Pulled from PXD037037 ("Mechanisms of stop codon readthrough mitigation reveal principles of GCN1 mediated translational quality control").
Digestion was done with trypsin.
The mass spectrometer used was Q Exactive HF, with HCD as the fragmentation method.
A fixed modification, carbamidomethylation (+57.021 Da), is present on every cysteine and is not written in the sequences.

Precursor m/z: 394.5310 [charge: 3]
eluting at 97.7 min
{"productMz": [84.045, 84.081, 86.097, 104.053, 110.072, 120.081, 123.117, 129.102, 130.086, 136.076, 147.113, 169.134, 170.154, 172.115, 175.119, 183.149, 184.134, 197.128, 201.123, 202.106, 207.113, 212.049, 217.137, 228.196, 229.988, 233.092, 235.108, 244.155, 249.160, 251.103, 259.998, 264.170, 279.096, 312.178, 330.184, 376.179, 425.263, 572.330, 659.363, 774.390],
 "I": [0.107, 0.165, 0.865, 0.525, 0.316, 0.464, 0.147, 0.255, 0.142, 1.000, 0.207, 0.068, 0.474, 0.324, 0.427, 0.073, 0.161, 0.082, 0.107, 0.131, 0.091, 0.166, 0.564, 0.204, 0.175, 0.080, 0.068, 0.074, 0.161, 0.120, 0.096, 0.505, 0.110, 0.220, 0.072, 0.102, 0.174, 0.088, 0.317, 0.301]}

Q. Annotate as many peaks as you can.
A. 175.119 is y1, 312.178 is y2, 425.263 is y3, 572.330 is y4, 659.363 is y5, 330.184 is y5^2, 774.390 is y6, 217.137 is a2, 207.113 is internal SF-CO, 235.108 is internal SF, 251.103 is internal YD-CO, 279.096 is internal YD, 86.097 is L/I immonium, 104.053 is M immonium, 110.072 is H immonium, 120.081 is F immonium, 136.076 is Y immonium

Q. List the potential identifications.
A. MLYDSFIHR, 0.99

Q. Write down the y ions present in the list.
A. y1, y2, y3, y4, y5 and y6.

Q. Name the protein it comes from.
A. C2H2-type domain-containing protein (lin-38, O45950, Caenorhabditis elegans), residues 509 to 517.

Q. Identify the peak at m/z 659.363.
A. It is y5 at m/z 659.363: the last 5 residues (SFIHR), charge 1+.